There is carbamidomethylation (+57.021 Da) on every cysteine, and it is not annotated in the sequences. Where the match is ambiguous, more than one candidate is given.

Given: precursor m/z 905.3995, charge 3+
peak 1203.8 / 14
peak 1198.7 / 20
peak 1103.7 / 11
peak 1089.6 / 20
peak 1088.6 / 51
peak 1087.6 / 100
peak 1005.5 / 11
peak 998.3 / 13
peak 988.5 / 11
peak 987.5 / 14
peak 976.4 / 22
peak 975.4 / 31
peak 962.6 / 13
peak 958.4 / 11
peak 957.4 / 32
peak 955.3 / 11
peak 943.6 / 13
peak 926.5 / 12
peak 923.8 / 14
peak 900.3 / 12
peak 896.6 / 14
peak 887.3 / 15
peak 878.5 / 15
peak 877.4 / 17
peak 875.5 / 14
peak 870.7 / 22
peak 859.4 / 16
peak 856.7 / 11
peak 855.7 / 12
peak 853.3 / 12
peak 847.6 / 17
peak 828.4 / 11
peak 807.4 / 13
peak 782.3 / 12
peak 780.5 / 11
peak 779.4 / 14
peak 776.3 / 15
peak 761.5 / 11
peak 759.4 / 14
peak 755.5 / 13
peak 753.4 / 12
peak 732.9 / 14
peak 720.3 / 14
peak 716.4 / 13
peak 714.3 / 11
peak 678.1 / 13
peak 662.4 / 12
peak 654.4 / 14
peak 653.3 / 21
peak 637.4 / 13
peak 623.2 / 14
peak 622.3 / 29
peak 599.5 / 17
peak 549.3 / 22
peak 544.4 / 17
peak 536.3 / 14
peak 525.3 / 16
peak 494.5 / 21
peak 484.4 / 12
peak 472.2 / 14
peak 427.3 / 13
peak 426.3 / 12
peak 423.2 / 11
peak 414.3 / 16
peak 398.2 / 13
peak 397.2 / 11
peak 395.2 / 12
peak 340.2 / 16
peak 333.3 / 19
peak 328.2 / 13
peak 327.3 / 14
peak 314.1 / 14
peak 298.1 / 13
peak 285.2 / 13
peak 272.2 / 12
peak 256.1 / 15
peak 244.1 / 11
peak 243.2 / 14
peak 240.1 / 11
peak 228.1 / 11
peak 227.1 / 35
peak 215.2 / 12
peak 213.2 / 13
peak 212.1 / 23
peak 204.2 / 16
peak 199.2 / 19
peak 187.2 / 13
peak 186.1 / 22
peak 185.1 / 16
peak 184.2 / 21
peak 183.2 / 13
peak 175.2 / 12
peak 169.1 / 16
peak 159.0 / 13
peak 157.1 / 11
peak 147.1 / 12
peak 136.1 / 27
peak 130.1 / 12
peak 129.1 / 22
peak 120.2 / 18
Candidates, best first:
1. RQS[Phospho]ST[Phospho]PSAPELGQQPDVNISEWK	0.45
2. RQSS[Phospho]T[Phospho]PSAPELGQQPDVNISEWK	0.35
3. RQS[Phospho]S[Phospho]TPSAPELGQQPDVNISEWK	0.20
These differ only in where the modification sits.
Source protein: Phosphorylase b kinase regulatory subunit beta (PHKB, Q93100) | Residues: 698-720 | Measured neutral mass: 2713.177 Da
Fragment matches for the first candidate: a1 or y1-18 = 129.1; y1 = 147.1; imm(W) = 159.0; b3^2+ = 227.1; b2 = 285.2; y2 = 333.3; y4 = 549.3; b5-98 = 622.3; b5-98 13C = 623.2; b12-98^2+ = 637.4; y5 = 662.4; b5 = 720.3; y6 = 776.3; y15^2+ = 870.7; y7 = 875.5; b8-98 = 877.4; b7-17 = 887.3; b8-18 = 957.4; b8-18 13C = 958.4; b8 = 975.4; b8 13C = 976.4; y18^2+ = 998.3; y9 = 1087.6

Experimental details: The biological material was derived from Homo sapiens. Spectra were acquired on Orbitrap Fusion Lumos. Fragment tolerance: 0.5 m/z.